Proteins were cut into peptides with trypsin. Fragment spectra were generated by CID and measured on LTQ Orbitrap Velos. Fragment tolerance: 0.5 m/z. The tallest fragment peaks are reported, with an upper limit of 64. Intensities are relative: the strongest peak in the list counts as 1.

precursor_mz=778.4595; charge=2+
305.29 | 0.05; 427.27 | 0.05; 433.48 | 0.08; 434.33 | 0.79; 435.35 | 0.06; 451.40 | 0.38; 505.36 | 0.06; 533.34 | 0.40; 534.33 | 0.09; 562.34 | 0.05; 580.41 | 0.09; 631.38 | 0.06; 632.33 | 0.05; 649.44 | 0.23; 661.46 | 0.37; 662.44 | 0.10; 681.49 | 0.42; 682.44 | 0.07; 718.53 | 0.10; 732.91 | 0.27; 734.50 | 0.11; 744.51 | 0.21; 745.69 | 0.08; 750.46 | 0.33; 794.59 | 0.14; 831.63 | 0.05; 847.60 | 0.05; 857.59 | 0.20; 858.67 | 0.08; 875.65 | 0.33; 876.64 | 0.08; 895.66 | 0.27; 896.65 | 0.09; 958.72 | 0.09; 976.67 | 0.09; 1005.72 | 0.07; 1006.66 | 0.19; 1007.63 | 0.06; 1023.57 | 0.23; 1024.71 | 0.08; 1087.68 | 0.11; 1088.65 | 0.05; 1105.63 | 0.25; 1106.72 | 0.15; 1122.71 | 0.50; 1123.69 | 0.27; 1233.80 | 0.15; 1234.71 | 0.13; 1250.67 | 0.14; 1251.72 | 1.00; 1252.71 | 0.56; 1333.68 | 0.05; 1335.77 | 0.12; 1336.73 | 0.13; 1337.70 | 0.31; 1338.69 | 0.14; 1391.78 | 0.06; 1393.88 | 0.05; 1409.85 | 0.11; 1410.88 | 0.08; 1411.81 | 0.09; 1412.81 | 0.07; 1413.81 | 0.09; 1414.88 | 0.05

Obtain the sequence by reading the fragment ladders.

The precursor, m/z 778.4595 with charge state 2+, has neutral mass 1554.904 Da.

y series, read from the C-terminus, beginning at water plus a proton (19.018):
y1 451.40: +432.38 = K(+304.21)
y2 580.41: +129.01 = E
y3 681.49: +101.08 = T
y4 794.59: +113.10 = L/I
y5 895.66: +101.07 = T
y6 1023.57: +127.91 = Q
y7 1122.71: +99.14 = V
What remains between the final y ion and the whole peptide (MH+)? 433.20 = E with the terminal +304.21

The b series is read from the N-terminus and starts from a proton (1.007):
b1 434.33: +433.32 = E with the terminal +304.21
b2 533.34: +99.01 = V
b3 661.46: +128.12 = Q
b5 875.65: +214.19 = possibly D + V, or L/I + T (order not shown)
b6 976.67: +101.02 = T
b7 1105.63: +128.96 = E
Step from the last b ion to MH+ less water: 432.27 = K(+304.21)

Peptide matched to the spectrum: (itraq8)-EVQTITEK(itraq8), computed mass 1554.908 Da. These steps cannot tell L from I.

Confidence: 99%
Fragment assignments: 434.33 = b1 | 435.35 = b1+i | 451.40 = y1 | 505.36 = a2 | 533.34 = b2 | 534.33 = b2+i | 580.41 = y2 | 661.46 = b3 | 662.44 = b3+i | 681.49 = y3 | 682.44 = y3+i | 734.50 = a4 | 744.51 = b4-H2O | 745.69 = b4-H2O+i | 794.59 = y4 | 847.60 = a5 | 857.59 = b5-H2O | 858.67 = b5-H2O+i | 875.65 = b5 | 876.64 = b5+i | 895.66 = y5 | 896.65 = y5+i | 958.72 = b6-H2O | 976.67 = b6 | 1005.72 = y6-H2O | 1006.66 = y6-NH3 | 1007.63 = y6-NH3+i | 1023.57 = y6 | 1024.71 = y6+i | 1087.68 = b7-H2O | 1105.63 = b7 | 1106.72 = b7+i | 1122.71 = y7 | 1123.69 = y7+i